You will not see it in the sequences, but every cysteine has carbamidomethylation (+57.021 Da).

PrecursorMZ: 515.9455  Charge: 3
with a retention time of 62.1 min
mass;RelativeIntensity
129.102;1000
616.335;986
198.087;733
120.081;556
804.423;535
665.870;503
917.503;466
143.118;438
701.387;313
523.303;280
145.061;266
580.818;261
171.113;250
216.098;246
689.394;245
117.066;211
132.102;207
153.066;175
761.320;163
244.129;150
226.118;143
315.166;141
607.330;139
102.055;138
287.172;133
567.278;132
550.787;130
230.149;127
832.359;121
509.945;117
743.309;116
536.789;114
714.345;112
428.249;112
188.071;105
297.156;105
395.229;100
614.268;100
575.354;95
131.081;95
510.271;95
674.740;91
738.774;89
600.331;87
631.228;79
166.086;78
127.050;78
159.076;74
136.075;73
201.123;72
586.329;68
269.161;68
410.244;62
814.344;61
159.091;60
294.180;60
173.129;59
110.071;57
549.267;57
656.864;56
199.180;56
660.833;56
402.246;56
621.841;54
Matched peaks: 132.102 [y1+]; 575.354 [y5+]; 689.394 [y6+]; 804.423 [y7+]; 917.503 [y8+]; 523.303 [y9++]; 580.818 [y10++]; 616.335 [y11++]; 665.870 [y12++]; 701.387 [y13++]; 145.061 [b2+]; 216.098 [b3+]; 315.166 [b4+]; 607.330 [y11-H2O++]; 656.864 [y12-H2O++]; 127.050 [b2-H2O+]; 198.087 [b3-H2O+]; 297.156 [b4-H2O+]; 117.066 [a2+]; 287.172 [a4+]; 509.945 [prec-H2O+++]; 510.271 [prec-NH3+++]; 131.081 [internal SA-CO]; 143.118 [internal AV-CO]; 159.076 [internal SA]; 171.113 [internal AV]; 173.129 [internal SI-CO]; 201.123 [internal SI]; 244.129 [internal DK]; 428.249 [internal ADKL]
Suggested sequence: GSAVADKLDNSRSIL [very strong]
Mods: none; Formula: C64H112N20O24; Intensity explained: 62%; Organism: Homo sapiens; Measured neutral mass: 1544.815 Da
Further peaks fit a co-eluting peptide: ETRMNEAFGDTKF, 3+, precursor 515.90. Ions: 166.086 [y1+]; 294.180 [y2+]; 395.229 [y3+]; 567.278 [y5+]; 714.345 [y6+]; 761.320 [b6+]; 832.359 [b7+]

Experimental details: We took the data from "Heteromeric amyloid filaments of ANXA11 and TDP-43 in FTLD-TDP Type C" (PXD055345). The sample analysed here came from Homo sapiens. The sample: material: prefrontal cortex, sarkosyl-insoluble filament extract; clinical group: FTLD-TDP type C; extract: sarkosyl-insoluble, chymotrypsin digest; fraction: 2. For digestion, chymotrypsin was used. Mass spectrometer: Q Exactive Plus. Fragmentation method: HCD.